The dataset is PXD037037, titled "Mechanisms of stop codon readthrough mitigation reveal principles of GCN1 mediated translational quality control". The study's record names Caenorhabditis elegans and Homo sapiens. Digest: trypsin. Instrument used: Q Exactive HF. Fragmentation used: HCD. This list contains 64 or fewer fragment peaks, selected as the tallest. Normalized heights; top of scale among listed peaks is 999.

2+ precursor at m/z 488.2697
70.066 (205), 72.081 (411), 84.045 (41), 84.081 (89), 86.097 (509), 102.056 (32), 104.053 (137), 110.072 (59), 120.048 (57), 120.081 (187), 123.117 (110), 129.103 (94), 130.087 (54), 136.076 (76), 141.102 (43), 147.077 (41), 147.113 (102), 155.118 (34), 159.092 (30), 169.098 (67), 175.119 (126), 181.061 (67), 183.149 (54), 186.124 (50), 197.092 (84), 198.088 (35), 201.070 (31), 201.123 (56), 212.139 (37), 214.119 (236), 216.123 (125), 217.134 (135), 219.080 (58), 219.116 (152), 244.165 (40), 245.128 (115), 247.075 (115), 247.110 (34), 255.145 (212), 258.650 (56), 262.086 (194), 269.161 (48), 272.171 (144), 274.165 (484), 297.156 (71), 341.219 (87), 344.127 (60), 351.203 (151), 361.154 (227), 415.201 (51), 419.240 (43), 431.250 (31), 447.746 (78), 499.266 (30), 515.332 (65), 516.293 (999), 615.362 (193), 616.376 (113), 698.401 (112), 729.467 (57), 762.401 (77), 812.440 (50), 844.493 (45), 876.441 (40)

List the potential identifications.
MDLTLLNR
Reliability: very high

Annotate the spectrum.
86.097 L/I immonium, 104.053 M immonium, 175.119 y1, 219.080 a2, 247.075 b2, 515.332 y4, 616.376 y5, 729.467 y6, 844.493 y7

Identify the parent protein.
Pre-mRNA-splicing factor 8 homolog (prp-8, P34369, Caenorhabditis elegans), residues 980 to 987.

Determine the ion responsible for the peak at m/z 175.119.
The peak at m/z 175.119 is the ion y1, which here means the last residue (R), charge 1+.